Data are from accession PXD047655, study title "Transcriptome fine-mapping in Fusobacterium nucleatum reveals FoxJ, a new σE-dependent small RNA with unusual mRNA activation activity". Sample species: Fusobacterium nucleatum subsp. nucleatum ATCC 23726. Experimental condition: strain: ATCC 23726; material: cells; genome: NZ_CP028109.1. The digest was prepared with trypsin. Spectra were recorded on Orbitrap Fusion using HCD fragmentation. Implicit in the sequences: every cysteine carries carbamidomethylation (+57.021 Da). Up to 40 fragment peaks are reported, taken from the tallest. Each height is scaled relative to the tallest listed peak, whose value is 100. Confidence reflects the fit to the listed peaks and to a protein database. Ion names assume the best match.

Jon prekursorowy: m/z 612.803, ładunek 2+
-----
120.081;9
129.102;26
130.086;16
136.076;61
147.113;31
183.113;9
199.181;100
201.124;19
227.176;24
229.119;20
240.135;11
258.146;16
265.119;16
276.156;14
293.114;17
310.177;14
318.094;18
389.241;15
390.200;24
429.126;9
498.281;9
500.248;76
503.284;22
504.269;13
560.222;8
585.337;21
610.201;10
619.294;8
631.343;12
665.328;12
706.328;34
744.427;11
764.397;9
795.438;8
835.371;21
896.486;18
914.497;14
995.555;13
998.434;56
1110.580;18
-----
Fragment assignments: y(1) = 147.113 | y(2) = 276.156 | y(3) = 389.241 | y(4) = 504.269 | y(5) = 619.294 | y(6) = 706.328 | y(7) = 835.371 | y(8) = 998.434 | b(2) = 227.176 | y(1)-H2O = 129.102 | y(1)-NH3 = 130.086 | y(2)-H2O = 258.146 | a(2) = 199.181 | DL-CO internal = 201.124 | DL internal = 229.119 | YE-CO internal = 265.119 | YE internal = 293.114 | SDD internal = 318.094 | imm(Y) = 136.076
Proposed peptide: IIYESDDLEK, 0.99
Modifications: none; Monoisotopic mass: 1223.5921 Da; Matched intensity: 61%; Backbone bonds with an ion: 8 of 9; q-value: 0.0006; Protein: Ribosomal protein L11 methyltransferase (prmA, Q8R6G7); Organism: Fusobacterium nucleatum; Measured neutral mass: 1223.591 Da; Residues the ladder does not order: none